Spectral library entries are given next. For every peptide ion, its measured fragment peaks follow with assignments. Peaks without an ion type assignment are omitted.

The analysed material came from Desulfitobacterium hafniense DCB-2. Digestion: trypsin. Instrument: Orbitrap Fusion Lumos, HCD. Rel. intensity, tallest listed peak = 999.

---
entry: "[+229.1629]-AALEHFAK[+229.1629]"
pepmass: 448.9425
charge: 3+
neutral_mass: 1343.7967
mz: [102.055, 110.072, 120.081, 230.171, 249.099, 257.141, 267.110, 273.214, 285.136, 301.209, 344.252, 358.267, 366.226, 367.216, 372.247, 376.221, 376.278, 447.316, 457.336, 485.331, 586.380, 594.385, 614.375, 723.437, 731.444, 751.434, 860.487]
RelativeIntensity: [47, 999, 168, 282, 47, 48, 45, 30, 39, 128, 66, 11, 20, 11, 433, 144, 307, 591, 101, 438, 199, 371, 843, 26, 36, 36, 12]
annotation: ["immonium E", "immonium H", "immonium F", "whole tag", "internal EH-18", "internal HF-28", "internal EH", "a1", "internal HF", "b1", "a2", "y1-18", "y4^2+", "b5-18^2+", "b2", "b5^2+", "y1", "y2", "a3", "b3", "a4", "y3", "b4", "a5", "y4", "b5", "y5"]
Confidence in the match: 0.99

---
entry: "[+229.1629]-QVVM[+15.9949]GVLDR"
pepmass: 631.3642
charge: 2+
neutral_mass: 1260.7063
mz: [158.093, 175.120, 230.171, 273.121, 290.148, 330.236, 358.231, 386.205, 429.304, 457.300, 528.373, 556.368, 559.322, 599.364, 639.406, 642.360, 696.427, 703.404, 741.428, 795.495, 840.495, 1023.603]
RelativeIntensity: [93, 553, 581, 94, 36, 179, 370, 51, 146, 301, 326, 211, 57, 999, 56, 98, 183, 29, 101, 121, 150, 69]
annotation: ["y1-17", "y1", "whole tag", "y2-17", "y2", "a1", "b1", "y3-17", "a2", "b2", "a3", "b3", "y5", "precursor-64^2+", "b4-64", "y6-64", "b5-64", "b4", "y7-64", "b6-64", "y8-64", "b8-64"]
Confidence in the match: 0.99

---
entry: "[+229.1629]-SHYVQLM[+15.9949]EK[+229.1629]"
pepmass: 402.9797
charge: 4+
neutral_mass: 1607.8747
mz: [101.072, 102.056, 110.072, 136.077, 227.636, 230.172, 235.145, 263.140, 289.209, 309.168, 317.204, 358.702, 376.278, 391.200, 422.732, 426.269, 436.253, 454.264, 487.311, 505.322, 588.358, 589.333, 617.328, 688.402, 701.443, 716.397, 844.457]
RelativeIntensity: [109, 27, 232, 999, 103, 550, 106, 32, 65, 379, 208, 134, 453, 23, 185, 170, 55, 944, 233, 284, 39, 85, 389, 37, 40, 241, 33]
annotation: ["immonium Q", "immonium E", "immonium H", "immonium Y", "b2^2+", "whole tag", "internal YV-28", "internal YV", "a1", "b3^2+", "b1", "b4^2+", "y1", "internal YVQ", "b5^2+", "a2", "b2-18", "b2", "y2-18", "y2", "y3-64", "a3", "b3", "a4", "y4-64", "b4", "b5"]
Confidence in the match: 0.99

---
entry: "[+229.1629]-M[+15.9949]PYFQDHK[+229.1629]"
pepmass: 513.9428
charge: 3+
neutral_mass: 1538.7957
mz: [101.072, 110.072, 120.081, 136.077, 225.100, 230.172, 233.130, 253.095, 257.173, 261.125, 276.136, 314.687, 369.712, 370.203, 376.279, 377.208, 391.164, 410.263, 452.251, 492.610, 573.328, 582.310, 609.331, 610.356, 628.366, 637.326, 651.281, 720.397, 738.417, 739.399, 756.424, 784.395, 848.456, 903.494, 963.484]
RelativeIntensity: [101, 500, 675, 72, 76, 739, 159, 66, 458, 94, 48, 120, 63, 125, 999, 530, 46, 77, 91, 137, 699, 96, 76, 44, 405, 242, 50, 285, 66, 200, 145, 115, 82, 89, 287]
annotation: ["immonium Q", "immonium H", "immonium F", "immonium Y", "internal DH-28", "whole tag", "internal PY-28", "internal DH", "y2^2+", "internal PY", "internal FQ", "y3^2+", "y4-18^2+", "y4-17^2+", "y1", "b1", "internal FQD", "b2-64", "y5^2+", "precursor-64^3+", "b3-64", "y7^2+", "a3", "y3-18", "y3", "b3", "internal PYFQD", "b4-64", "y4-18", "y4-17", "y4", "b4", "b5-64", "y5", "b6-64"]
Confidence in the match: 0.99